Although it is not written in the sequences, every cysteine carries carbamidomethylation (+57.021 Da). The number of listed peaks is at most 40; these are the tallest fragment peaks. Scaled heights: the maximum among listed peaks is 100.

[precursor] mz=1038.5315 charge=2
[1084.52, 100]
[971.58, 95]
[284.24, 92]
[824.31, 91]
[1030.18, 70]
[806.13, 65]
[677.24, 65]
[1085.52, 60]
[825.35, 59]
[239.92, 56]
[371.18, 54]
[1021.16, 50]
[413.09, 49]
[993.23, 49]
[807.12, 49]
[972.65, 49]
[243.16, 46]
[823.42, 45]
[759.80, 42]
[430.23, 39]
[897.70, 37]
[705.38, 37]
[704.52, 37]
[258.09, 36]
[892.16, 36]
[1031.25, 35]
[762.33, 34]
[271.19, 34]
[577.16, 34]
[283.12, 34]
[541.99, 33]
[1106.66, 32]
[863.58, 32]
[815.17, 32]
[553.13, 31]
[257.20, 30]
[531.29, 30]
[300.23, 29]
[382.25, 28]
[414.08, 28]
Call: GIIEQQHGELFFTNSSIR - very high
Modifications: none; Cleavages seen: 6 of 17; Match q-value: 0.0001; Source protein: Uncharacterized ABC transporter ATP-binding protein YurJ (yurJ, O32151); Protein's organism: Bacillus subtilis; Observed mass: 2075.048 Da; Order not fixed by the main ion series: G1-I3, H7-E9, L10-F11, T13-R18
Fragment matches:
ion	m/z
b3	284.24
b4	413.09
y6	677.24
y12^2	704.52
y7	824.31
y7 M+1	825.35
y9	1084.52
y9 M+1	1085.52

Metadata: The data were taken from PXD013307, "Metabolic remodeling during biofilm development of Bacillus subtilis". Origin (species): Bacillus subtilis subsp. subtilis NCIB 3610 = ATCC 6051 = DSM 10. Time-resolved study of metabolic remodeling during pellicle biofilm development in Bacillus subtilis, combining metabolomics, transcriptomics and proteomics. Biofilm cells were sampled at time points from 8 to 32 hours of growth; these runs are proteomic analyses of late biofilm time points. Digestion enzyme: trypsin. For these spectra the fragmentation method was HCD. Fragments were measured at unit resolution, so match them within 0.5 m/z.